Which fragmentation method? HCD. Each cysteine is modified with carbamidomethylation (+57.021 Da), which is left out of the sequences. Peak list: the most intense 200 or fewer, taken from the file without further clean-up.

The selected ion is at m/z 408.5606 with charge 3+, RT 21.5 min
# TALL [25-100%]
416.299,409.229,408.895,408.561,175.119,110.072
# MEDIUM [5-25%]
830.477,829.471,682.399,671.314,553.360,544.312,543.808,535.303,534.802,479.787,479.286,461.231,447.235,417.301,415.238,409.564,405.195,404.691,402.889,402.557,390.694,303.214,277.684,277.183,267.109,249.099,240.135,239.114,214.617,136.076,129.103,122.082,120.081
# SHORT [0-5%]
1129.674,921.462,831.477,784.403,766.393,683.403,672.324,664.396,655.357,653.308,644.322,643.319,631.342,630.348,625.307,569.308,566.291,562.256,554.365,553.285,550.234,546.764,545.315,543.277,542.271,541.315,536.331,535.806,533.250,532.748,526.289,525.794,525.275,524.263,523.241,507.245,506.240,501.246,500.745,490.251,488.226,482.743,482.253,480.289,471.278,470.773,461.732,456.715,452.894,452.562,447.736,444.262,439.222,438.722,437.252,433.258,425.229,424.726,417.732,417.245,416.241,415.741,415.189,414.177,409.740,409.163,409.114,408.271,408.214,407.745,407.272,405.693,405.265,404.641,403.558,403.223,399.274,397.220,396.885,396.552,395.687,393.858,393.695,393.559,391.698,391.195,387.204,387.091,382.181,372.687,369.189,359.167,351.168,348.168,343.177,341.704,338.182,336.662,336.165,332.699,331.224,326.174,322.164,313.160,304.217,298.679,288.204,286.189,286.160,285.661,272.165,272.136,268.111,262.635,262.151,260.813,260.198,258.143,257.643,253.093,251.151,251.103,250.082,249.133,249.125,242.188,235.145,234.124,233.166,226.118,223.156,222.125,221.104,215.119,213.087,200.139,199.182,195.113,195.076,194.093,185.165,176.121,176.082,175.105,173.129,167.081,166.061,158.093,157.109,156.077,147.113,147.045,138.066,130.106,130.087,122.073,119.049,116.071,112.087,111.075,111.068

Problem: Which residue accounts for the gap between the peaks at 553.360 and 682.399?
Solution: Gap: 129.039 | Match: glutamate (E) | Residue mass: 129.043

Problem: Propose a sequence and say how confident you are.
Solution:
1. HEKFEHLKR	firm

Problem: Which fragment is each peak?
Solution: y1+ (175.119), y2+ (303.214), y3+ (416.299), y4+ (553.360), y4++ (277.183), y5+ (682.399), y5++ (341.704), y6+ (829.471), y6++ (415.238), y7++ (479.286), y8++ (543.808), b2+ (267.109), b4+ (542.271), b5+ (671.314), b5++ (336.165), b6++ (404.691), b7+ (921.462), b7++ (461.231), b8++ (525.275), y1-H2O+ (157.109), y1-NH3+ (158.093), y2-NH3+ (286.189), y3-NH3+ (399.274), y3-NH3++ (200.139), y4-NH3+ (536.331), y5-H2O+ (664.396), y5-H2O++ (332.699), y7-NH3++ (470.773), y8-H2O++ (534.802), b2-H2O+ (249.099), b4-H2O+ (524.263), b4-H2O++ (262.635), b5-H2O+ (653.308), b6-H2O++ (395.687), a2+ (239.114), a5+ (643.319), precursor-H2O+++ (402.557), precursor+++ (408.561), int(HL-CO) (223.156), int(EK-H2O) (240.135), int(LK) (242.188), int(HL) (251.151), int(EK) (258.143), int(FEH) (414.177), imm(H) (110.072), imm(R-NH3) (112.087), imm(F) (120.081), imm(H) 13C (111.075), y1+ 13C (176.121), b2+ 13C (268.111), y4++ 13C (277.684), y2+ 13C (304.217), precursor-H2O+++ 13C (402.889), precursor-H2O+++ 13C2 (403.223), precursor-H2O+++ 13C3 (403.558), b6++ 13C (405.195), b6++ 13C2 (405.693), precursor+++ 13C (408.895), precursor+++ 13C2 (409.229), precursor+++ 13C3 (409.564), y6++ 13C (415.741), y6++ 13C2 (416.241), y3+ 13C (417.301), b7++ 13C (461.732), y7-NH3++ 13C (471.278), y7++ 13C (479.787), y7++ 13C2 (480.289), y8-H2O++ 13C (535.303), y8-H2O++ 13C2 (535.806), b4+ 13C (543.277), y8++ 13C (544.312), y4+ 13C (554.365), a5+ 13C (644.322), y5+ 13C (683.403), y6+ 13C (830.477), y6+ 13C2 (831.477)

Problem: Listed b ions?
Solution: b2, b4, b5, b6, b7 and b8.

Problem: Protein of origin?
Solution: Septin-8 (SEPTIN8, Q92599), residues 367 to 375.

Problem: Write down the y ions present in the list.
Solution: y1, y2, y3, y4, y5, y6, y7 and y8.